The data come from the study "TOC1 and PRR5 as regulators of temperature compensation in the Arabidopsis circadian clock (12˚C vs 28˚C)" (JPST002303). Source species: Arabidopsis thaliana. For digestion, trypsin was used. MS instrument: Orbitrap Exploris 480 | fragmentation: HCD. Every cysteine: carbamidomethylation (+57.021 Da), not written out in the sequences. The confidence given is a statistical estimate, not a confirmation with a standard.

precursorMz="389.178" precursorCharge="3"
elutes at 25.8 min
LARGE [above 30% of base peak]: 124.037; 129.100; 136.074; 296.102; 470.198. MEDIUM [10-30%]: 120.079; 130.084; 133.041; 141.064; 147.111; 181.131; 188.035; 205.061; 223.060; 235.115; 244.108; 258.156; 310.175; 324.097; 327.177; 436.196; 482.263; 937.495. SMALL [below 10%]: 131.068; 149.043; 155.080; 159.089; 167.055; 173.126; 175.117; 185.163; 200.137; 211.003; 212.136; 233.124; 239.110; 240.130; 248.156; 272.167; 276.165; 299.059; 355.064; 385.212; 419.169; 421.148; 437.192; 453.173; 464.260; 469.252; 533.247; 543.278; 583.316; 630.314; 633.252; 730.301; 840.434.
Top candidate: KFCPYCYK (confidence 99%)
PTMs: only the fixed ones | Monoisotopic mass: 1164.5096 Da | Bond coverage: 6 of 7 | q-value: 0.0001 | Observed mass: 1164.512 Da
Assigned peaks: imm(F) 120.079 | y1-H2O 129.100 | y1-NH3 130.084 | imm(C(cam)) 133.041 | imm(Y) 136.074 | y1 147.111 | y5+++ 244.108 | b2-H2O 258.156 | b2 276.165 | y2 310.175 | b3-NH3 419.169 | int(CPY) 421.148 | b3 436.196 | y3-NH3 453.173 | y3 470.198 | b4 533.247 | y4 633.252 | y5 730.301